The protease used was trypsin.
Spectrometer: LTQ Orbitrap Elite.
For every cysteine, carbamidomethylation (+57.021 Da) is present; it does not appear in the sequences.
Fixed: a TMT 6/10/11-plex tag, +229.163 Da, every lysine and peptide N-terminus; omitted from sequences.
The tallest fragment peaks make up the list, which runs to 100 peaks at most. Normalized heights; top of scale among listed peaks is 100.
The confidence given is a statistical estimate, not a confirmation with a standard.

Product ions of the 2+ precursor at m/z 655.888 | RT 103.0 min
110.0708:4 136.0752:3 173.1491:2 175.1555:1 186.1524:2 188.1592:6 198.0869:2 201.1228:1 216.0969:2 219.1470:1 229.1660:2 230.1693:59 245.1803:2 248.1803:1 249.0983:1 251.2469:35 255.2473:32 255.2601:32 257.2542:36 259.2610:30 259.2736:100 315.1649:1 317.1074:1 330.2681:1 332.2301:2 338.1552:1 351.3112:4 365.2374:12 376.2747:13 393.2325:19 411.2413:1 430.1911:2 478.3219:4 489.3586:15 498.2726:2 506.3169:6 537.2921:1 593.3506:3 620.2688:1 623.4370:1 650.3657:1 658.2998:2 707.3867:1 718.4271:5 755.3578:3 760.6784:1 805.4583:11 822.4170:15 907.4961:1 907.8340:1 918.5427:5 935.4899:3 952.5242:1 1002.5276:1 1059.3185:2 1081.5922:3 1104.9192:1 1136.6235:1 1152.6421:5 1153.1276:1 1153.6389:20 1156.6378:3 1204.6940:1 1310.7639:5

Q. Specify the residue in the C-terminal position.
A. Lysine (K)

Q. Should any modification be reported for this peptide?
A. No.

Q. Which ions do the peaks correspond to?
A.
  136.0752 imm. Y
  230.1693 cleaved tag
  315.1649 int LSGG
  317.1074 int SGGD
  365.2374 a1
  376.2747 y1
  393.2325 b1
  478.3219 a2
  489.3586 y2
  506.3169 b2
  593.3506 b3
  650.3657 b4
  707.3867 b5
  718.4271 y5
  805.4583 y6
  822.4170 b6
  918.5427 y7
  1310.7639 prec

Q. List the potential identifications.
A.
#1 YLSGGDLK: 0.99

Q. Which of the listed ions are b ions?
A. b1, b2, b3, b4, b5 and b6.

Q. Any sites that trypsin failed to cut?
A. None were missed.

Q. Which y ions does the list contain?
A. y1, y2, y5, y6 and y7.

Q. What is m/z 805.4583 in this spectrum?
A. The peak at m/z 805.4583 is y6: the last 6 residues (SGGDLK), charge 1+.